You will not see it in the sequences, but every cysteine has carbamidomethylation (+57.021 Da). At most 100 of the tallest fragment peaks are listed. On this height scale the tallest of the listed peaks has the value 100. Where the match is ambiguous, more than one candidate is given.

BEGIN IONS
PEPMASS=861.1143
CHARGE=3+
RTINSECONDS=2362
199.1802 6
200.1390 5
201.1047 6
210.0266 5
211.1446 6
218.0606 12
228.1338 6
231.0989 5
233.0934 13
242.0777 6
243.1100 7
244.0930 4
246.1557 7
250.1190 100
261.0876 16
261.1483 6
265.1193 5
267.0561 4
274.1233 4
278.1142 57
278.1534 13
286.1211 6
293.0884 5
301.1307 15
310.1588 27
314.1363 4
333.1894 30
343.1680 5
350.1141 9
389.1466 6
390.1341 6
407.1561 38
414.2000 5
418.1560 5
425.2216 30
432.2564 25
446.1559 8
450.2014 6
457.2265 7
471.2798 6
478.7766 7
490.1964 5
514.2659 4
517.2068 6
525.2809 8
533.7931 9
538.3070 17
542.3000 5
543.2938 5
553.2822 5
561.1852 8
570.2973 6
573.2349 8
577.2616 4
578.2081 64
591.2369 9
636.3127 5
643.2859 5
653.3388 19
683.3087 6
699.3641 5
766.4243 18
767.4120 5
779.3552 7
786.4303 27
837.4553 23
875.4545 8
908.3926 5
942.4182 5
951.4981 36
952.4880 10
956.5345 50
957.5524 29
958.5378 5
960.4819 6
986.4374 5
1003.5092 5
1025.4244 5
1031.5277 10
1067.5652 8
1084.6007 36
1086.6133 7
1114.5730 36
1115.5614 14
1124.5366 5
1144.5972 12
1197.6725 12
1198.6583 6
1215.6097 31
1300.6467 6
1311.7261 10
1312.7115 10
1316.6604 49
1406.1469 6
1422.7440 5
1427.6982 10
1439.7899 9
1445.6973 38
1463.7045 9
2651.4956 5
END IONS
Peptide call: GVWNLDEQTVQNLQGLK[+226.0776]VSAR
Posterior probability: 90%
Next best: none
PTMs: biotinylation on K17
Theoretical neutral mass: 2580.3119 Da
Precursor mass error: +3.6 ppm
Bonds covered: 12 of 20
Peak annotations: [(246.1557, "y2 +AR"), (333.1894, "y3 +S"), (432.2564, "y4 +V"), (786.4303, "y5 +K[+226.0776]"), (956.5345, "y7 +GL"), (478.7766, "y7^2"), (1084.6007, "y8 +Q"), (1197.6725, "y9 +L"), (1311.7261, "y10 +N"), (1439.7899, "y11 +Q"), (457.2265, "b4"), (570.2973, "b5 +L"), (942.4182, "b8 +DEQ"), (1067.5652, "y8-17"), (533.7931, "y8-18^2"), (1422.7440, "y11-17"), (553.2822, "b5-17"), (1124.5366, "b10-18")]

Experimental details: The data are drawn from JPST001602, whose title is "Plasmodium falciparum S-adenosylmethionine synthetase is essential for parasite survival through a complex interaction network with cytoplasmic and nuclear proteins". The sample: organism: Plasmodium falciparum; strain: NF54; extract: streptavidin pull-down of biotinylated proteins; method: nanoLC-MS/MS Orbitrap Exploris 480 DDA positive mode. The digestion used trypsin. The fragments were produced by HCD.